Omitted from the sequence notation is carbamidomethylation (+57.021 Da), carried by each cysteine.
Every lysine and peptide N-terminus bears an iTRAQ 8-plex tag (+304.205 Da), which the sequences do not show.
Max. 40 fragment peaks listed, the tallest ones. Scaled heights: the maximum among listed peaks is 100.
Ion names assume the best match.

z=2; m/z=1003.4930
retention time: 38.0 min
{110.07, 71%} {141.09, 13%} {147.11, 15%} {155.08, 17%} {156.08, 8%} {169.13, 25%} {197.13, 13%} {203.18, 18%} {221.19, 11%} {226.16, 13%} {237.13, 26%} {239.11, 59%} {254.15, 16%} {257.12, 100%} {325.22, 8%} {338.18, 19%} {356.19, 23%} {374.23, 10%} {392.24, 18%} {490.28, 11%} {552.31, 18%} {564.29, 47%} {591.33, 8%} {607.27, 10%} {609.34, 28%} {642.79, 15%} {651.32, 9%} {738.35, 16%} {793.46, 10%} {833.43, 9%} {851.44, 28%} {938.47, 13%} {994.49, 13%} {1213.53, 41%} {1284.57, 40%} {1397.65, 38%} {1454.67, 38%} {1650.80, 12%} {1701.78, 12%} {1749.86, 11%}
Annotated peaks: y2 at 257.12, y3 at 356.19, y5 at 552.31, y6 at 609.34, y8 at 793.46, b1 at 392.24, b3 at 564.29, b4 at 651.32, b5 at 738.35, b6 at 851.44, b7 at 938.47, b9 at 1213.53, b10 at 1284.57, b11 at 1397.65, b12 at 1454.67, b14 at 1650.80, b15 at 1749.86, y2-H2O at 239.11, y3-H2O at 338.18, y6-H2O at 591.33, b6-H2O at 833.43, parent-H2O²⁺ at 994.49, int GP at 155.08, int PV-CO at 169.13, int PV at 197.13, int VH at 237.13, int GPV at 254.15, imm. H at 110.07
Top candidate: SGDSSLSCDALGPVVHT (prob. 0.99)
Mods: only the fixed ones; Calculated mass: 2004.9729 Da; Mass error: -0.7 ppm; Bond coverage: 12 of 16; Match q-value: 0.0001; Observed mass: 2004.971 Da; Cleavage: one end was not made by the enzyme

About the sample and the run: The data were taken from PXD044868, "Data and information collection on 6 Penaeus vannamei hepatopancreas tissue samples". The sample was taken from Penaeus vannamei. Recorded for this sample: material: hepatopancreas; treatment: white spot syndrome virus infection; time: 12 h post infection. The peptides come from proteins digested with trypsin. Data were collected on Q Exactive HF.